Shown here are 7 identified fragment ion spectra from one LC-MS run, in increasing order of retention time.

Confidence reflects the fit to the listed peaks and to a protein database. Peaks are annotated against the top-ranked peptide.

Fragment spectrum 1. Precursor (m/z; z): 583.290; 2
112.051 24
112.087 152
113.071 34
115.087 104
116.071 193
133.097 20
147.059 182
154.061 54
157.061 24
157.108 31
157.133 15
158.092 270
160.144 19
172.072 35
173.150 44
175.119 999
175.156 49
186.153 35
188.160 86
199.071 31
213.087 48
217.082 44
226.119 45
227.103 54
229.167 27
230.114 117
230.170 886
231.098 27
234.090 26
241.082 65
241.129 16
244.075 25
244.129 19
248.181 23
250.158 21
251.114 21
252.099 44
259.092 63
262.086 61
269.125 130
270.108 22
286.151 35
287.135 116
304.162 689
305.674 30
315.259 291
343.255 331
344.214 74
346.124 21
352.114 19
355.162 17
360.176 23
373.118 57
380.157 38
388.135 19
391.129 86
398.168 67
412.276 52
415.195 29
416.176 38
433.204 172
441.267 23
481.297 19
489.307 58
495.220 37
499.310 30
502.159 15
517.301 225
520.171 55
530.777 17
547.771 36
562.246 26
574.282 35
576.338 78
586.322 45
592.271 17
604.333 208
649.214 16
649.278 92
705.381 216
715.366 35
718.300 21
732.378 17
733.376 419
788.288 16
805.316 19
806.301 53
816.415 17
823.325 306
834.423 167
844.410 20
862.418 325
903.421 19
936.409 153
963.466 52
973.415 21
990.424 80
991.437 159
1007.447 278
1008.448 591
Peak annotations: y1 175.119, y2 304.162, y3 433.204, y4 562.246, y5 649.278, y6 823.325, b1 343.255, b2 517.301, b3 604.333, b4 733.376, b5 862.418, y1-H2O 157.108, y1-NH3 158.092, y2-H2O 286.151, y2-NH3 287.135, y3-H2O 415.195, y3-NH3 416.176, y6-H2O 805.316, y6-NH3 806.301, b3-H2O 586.322, b4-H2O 715.366, b5-H2O 844.410, a1 315.259, a2 489.307, a3 576.338, a4 705.381, a5 834.423, parent-H2O++ 574.282, int(SE-H2O) 199.071, int(SE) 217.082, int(EE-CO) 231.098, int(C[+71.0371]S-CO) 234.090, int(EE-H2O) 241.082, int(C[+71.0371]S-H2O) 244.075, int(EE) 259.092, int(C[+71.0371]S) 262.086, int(SEE) 346.124, int(C[+71.0371]SE-H2O) 373.118, int(EEE) 388.135, int(C[+71.0371]SE) 391.129, int(C[+71.0371]SEE) 520.171, Imm-R-NH3 112.087, cleaved tag 230.170
Best candidate: [+229.1629]-IC[+71.0371]SEEER (good)

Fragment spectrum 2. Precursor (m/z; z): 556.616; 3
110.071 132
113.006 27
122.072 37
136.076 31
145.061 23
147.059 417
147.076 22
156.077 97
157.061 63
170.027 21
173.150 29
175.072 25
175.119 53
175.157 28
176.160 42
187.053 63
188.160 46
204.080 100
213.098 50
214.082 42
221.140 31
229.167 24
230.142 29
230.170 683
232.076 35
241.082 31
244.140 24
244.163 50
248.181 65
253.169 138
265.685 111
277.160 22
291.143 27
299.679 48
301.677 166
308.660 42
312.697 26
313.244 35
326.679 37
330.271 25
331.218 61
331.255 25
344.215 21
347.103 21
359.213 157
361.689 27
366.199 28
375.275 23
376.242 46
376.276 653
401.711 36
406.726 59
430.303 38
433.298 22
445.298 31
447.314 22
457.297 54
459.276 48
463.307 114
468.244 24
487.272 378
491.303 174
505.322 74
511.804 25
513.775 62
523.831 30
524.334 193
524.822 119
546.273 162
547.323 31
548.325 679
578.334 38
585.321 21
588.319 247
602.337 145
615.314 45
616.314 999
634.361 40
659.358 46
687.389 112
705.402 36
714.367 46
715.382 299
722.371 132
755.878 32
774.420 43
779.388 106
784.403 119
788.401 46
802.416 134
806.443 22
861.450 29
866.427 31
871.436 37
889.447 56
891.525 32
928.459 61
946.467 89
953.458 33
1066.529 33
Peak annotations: y1 376.276, y2 491.303, y3 548.325, y4 722.371, y4++ 361.689, y5 779.388, y6 866.427, y7 953.458, b1 359.213, b2 487.272, b3 616.314, b4 715.382, b5 802.416, b6 889.447, b7 946.467, b5-H2O 784.403, b6-H2O 871.436, b7-H2O 928.459, a1 331.218, a2 459.276, a3 588.319, a4 687.389, a5 774.420, a6 861.450, int(SG) 145.061, int(SS-CO) 147.076, int(SS-H2O) 157.061, int(SS) 175.072, int(GC[+71.0371]-CO) 204.080, int(GC[+71.0371]) 232.076, int(C[+71.0371]GD) 347.103, cleaved tag 230.170
Best candidate: [+229.1629]-EQEVSSGC[+71.0371]GDK[+229.1629] (good)

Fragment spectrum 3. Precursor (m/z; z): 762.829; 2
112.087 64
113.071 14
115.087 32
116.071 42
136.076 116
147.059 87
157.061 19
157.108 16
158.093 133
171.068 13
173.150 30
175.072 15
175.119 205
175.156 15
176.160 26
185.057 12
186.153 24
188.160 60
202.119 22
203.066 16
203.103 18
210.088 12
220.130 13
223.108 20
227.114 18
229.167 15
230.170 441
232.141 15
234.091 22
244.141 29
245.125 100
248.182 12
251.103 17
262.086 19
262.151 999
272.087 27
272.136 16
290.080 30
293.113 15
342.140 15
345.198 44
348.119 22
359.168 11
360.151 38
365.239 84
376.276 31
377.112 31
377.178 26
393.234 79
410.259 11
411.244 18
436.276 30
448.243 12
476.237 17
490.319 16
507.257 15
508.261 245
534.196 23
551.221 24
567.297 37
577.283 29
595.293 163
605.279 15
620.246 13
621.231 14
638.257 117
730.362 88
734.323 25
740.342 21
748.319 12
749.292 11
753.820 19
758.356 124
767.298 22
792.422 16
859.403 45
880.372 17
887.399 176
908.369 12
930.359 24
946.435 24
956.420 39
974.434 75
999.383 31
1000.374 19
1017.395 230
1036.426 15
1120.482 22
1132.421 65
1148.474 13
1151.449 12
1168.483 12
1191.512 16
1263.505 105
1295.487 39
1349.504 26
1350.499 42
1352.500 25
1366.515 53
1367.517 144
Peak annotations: y1 175.119, y2 262.151, y3 377.178, y4 551.221, y5 638.257, y6 767.298, y7 930.359, y8 1017.395, y9 1132.421, b1 393.234, b2 508.261, b3 595.293, b4 758.356, b5 887.399, b6 974.434, b7 1148.474, b8 1263.505, y1-H2O 157.108, y1-NH3 158.093, y2-H2O 244.141, y2-NH3 245.125, y3-H2O 359.168, y3-NH3 360.151, y4-NH3 534.196, y5-H2O 620.246, y5-NH3 621.231, y6-H2O 749.292, y8-H2O 999.383, y8-NH3 1000.374, b3-H2O 577.283, b4-H2O 740.342, b6-H2O 956.420, a1 365.239, a3 567.297, a4 730.362, a5 859.403, a6 946.435, a7 1120.482, parent-H2O++ 753.820, int(DS-CO) 175.072, int(DS-H2O) 185.057, int(DS) 203.066, int(SY-CO) 223.108, int(SC[+71.0371]-CO) 234.091, int(SY) 251.103, int(SC[+71.0371]) 262.086, int(C[+71.0371]D) 290.080, int(YE) 293.113, int(SC[+71.0371]D) 377.112, Imm-R-NH3 112.087, Imm-Y 136.076, cleaved tag 230.170
Best candidate: [+229.1629]-YDSYESC[+71.0371]DSR (good)

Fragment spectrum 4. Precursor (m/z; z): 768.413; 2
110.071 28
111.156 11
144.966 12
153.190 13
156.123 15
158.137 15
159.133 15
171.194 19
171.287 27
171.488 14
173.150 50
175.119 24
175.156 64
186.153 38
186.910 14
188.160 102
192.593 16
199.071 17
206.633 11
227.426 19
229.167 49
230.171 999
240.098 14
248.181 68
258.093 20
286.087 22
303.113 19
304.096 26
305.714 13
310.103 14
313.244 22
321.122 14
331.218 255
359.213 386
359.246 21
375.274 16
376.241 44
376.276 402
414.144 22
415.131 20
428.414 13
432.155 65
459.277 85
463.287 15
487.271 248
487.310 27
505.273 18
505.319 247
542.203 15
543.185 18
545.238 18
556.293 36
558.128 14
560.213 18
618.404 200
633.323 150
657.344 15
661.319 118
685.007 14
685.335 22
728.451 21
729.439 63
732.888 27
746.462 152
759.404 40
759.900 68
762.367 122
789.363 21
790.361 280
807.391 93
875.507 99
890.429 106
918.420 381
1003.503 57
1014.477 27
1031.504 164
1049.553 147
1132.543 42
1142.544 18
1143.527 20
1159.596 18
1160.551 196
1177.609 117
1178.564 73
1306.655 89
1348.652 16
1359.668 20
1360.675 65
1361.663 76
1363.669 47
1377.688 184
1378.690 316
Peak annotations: y1 376.276, y2 505.319, y3 618.404, y4 746.462, y5 875.507, y6 1049.553, y7 1177.609, b1 359.213, b2 487.271, b3 661.319, b4 790.361, b5 918.420, b6 1031.504, b7 1160.551, y1-NH3 359.246, y2-H2O 487.310, y4-H2O 728.451, y4-NH3 729.439, y7-H2O 1159.596, b6-NH3 1014.477, b7-H2O 1142.544, b7-NH3 1143.527, a1 331.218, a2 459.277, a3 633.323, a4 762.367, a5 890.429, a6 1003.503, parent-H2O++ 759.404, parent-NH3++ 759.900, int(C[+71.0371]E-H2O) 286.087, int(QC[+71.0371]) 303.113, int(C[+71.0371]E) 304.096, int(QC[+71.0371]E-H2O) 414.144, int(QC[+71.0371]E) 432.155, int(C[+71.0371]EQL) 545.238, int(QC[+71.0371]EQ) 560.213, cleaved tag 230.171
Best candidate: [+229.1629]-EQC[+71.0371]EQLEK[+229.1629] (good)

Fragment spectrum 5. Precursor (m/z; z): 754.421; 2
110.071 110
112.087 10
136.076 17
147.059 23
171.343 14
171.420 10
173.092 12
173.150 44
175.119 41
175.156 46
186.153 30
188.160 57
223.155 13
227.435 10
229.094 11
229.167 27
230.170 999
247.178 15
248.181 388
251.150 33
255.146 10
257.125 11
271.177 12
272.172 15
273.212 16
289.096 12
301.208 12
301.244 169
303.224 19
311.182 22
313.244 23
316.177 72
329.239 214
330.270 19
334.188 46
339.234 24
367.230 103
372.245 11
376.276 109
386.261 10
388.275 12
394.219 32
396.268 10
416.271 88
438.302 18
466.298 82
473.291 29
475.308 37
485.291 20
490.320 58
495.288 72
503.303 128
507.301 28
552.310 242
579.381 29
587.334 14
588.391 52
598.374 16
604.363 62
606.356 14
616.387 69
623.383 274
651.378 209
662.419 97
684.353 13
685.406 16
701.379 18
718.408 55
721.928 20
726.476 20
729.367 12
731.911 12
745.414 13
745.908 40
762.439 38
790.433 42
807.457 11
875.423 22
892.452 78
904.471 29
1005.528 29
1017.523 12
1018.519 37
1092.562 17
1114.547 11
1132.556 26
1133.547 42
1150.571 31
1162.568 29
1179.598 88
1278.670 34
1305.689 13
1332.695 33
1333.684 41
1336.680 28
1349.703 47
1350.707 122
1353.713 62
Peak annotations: y1 376.276, y2 490.320, y3 604.363, y4 718.408, y5 892.452, y6 1005.528, y7 1092.562, y8 1179.598, b1 329.239, b2 416.271, b3 503.303, b4 616.387, b5 790.433, b6 904.471, b7 1018.519, b8 1132.556, y2-NH3 473.291, y3-NH3 587.334, y4-NH3 701.379, y5-NH3 875.423, y8-NH3 1162.568, b3-H2O 485.291, b4-H2O 598.374, b8-H2O 1114.547, a1 301.244, a2 388.275, a3 475.308, a4 588.391, a5 762.439, parent-H2O++ 745.414, parent-NH3++ 745.908, cleaved tag 230.170
Best candidate: [+229.1629]-VSSLC[+71.0371]NNNK[+229.1629] (good)

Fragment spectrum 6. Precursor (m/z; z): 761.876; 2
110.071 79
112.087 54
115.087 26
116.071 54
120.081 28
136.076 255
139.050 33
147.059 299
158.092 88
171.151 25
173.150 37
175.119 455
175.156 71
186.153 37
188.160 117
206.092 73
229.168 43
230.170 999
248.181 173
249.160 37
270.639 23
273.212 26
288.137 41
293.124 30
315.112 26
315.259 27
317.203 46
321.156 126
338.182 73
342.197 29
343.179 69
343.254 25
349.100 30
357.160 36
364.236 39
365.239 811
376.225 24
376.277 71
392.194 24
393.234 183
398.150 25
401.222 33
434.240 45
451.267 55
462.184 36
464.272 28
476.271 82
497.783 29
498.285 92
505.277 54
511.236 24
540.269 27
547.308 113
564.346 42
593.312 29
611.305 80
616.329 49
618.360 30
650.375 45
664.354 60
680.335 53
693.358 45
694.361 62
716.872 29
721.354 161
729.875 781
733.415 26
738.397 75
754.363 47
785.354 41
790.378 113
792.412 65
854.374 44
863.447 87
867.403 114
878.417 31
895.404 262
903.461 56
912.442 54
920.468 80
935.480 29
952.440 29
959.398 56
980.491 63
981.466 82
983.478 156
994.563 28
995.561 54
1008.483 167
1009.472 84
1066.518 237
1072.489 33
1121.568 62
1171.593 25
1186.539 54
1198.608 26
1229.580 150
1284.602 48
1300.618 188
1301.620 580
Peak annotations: y1 175.119, y2 338.182, y3 451.267, y4 564.346, y5 738.397, y6 912.442, y7 983.478, b1 393.234, b2 540.269, b3 611.305, b4 785.354, b5 959.398, b6 1072.489, y1-NH3 158.092, y2-NH3 321.156, y3-NH3 434.240, y8-CH4SO 1066.518, b2-CH4SO 476.271, b3-CH4SO 547.308, b4-CH4SO 721.354, b5-CH4SO 895.404, b6-CH4SO 1008.483, b7-CH4SO 1121.568, a1 365.239, parent-CH4SO++ 729.875, int(C[+71.0371]LL) 401.222, int(C[+71.0371]C[+71.0371]L) 462.184, Imm-R-NH3 112.087, Imm-Y 136.076, cleaved tag 230.170
Best candidate: [+229.1629]-YM[+15.9949]AC[+71.0371]C[+71.0371]LLYR (good)

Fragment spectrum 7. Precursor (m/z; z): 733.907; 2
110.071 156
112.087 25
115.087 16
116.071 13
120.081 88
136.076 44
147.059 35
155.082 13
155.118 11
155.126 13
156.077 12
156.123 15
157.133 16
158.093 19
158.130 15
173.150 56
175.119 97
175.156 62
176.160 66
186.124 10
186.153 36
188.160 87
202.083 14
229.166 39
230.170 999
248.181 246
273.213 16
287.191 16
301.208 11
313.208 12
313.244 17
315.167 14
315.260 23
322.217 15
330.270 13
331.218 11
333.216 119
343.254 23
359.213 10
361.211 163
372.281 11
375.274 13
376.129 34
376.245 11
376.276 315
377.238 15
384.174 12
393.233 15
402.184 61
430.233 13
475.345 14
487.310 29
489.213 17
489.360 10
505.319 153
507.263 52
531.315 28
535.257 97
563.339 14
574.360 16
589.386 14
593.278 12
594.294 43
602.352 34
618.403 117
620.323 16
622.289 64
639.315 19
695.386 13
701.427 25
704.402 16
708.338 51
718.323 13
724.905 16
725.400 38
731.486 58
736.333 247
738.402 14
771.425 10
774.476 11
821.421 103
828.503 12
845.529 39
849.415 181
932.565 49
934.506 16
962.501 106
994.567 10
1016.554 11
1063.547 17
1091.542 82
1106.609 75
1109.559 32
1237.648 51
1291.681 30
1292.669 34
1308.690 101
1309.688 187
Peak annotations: y1 376.276, y2 505.319, y3 618.403, y4 731.486, y5 845.529, y6 932.565, y7 1106.609, b1 361.211, b2 535.257, b3 622.289, b4 736.333, b5 849.415, b6 962.501, b7 1091.542, y2-H2O 487.310, y5-NH3 828.503, b4-H2O 718.323, a1 333.216, a2 507.263, a3 594.294, a4 708.338, a5 821.421, a6 934.506, a7 1063.547, parent-H2O++ 724.905, parent-NH3++ 725.400, int(SNL) 315.167, int(C[+71.0371]SN) 376.129, int(C[+71.0371]SNL) 489.213, cleaved tag 230.170
Best candidate: [+229.1629]-MC[+71.0371]SNLLEK[+229.1629] (good)

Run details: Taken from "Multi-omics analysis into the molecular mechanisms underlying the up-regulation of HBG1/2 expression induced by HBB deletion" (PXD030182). Species sampled: Homo sapiens. The study asks how homozygous knockout of HBB in the human erythroid progenitor cell line HUDEP2 leads to up-regulation of HBG1/2 (fetal globin). Wild-type and HBB-knockout cells (three biological replicates each) were compared by ATAC-seq, RNA-seq, TMT-labelled proteomics and TiO2-enriched phosphoproteomics. Recorded for this sample: strain: HUDEP2; material: cells; mixed conditions: wild type and HBB knockout. The proteins underwent trypsin digestion. These are HCD spectra acquired on LTQ Orbitrap.